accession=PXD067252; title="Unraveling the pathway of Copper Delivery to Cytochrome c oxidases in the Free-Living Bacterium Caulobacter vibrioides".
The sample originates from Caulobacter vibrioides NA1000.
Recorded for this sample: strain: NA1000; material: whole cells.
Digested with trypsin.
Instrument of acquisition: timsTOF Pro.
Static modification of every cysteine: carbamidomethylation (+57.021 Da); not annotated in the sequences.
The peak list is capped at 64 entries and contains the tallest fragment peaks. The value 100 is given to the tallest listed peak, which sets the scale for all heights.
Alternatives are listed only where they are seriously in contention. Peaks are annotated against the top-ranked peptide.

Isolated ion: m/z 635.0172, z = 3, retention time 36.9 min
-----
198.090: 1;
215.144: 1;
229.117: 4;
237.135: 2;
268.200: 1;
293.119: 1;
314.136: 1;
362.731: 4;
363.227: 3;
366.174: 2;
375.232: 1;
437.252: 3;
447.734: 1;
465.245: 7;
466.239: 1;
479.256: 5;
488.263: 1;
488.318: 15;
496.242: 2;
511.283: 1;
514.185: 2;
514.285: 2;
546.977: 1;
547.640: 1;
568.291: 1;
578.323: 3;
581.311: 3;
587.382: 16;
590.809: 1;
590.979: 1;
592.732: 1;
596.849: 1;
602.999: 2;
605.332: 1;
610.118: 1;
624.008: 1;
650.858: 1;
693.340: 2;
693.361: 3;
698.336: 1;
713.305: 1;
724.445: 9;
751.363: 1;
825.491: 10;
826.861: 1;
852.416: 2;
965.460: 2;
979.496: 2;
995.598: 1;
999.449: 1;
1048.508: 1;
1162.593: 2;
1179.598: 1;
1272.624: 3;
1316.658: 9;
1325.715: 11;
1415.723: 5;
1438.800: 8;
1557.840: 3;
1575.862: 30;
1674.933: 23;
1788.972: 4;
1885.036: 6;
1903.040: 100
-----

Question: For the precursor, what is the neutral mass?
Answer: Multiplying (m/z − 1.00728) by 3 gives a neutral mass of 1902.030 Da.

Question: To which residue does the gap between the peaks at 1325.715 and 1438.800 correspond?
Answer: The spacing comes out at 113.085. That corresponds to leucine or isoleucine (L/I), residue mass 113.084.

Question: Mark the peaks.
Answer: 375.232 y3 +TVR, 488.318 y4 +L, 587.382 y5 +V, 724.445 y6 +H, 362.731 y6 2+, 825.491 y7 +T, 995.598 y9 +GL, 1325.715 y12 +DQS, 1438.800 y13 +L, 1575.862 y14 +H, 1674.933 y15 +V, 229.117 b2 +VE, 465.245 b4 +VH, 578.323 b5 +L, 693.361 b6 +D, 965.460 b9 +QSG, 1179.598 b11 +LT, 1316.658 b12 +H, 1415.723 b13 +V, 596.849 y11-H2O 2+, 1557.840 y14-H2O, 437.252 a4, 1903.040 parent, 237.135 int. VH, 366.174 int. EVH

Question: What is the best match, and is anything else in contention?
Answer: VEVHLDQSGLTHVLTVR - 0.99

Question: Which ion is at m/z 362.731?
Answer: The signal at m/z 362.731 corresponds to y6 2+, namely the last 6 residues (HVLTVR), charge 2+.

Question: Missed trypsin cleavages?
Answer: None.

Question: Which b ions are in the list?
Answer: b2, b4, b5, b6, b9, b11, b12 and b13.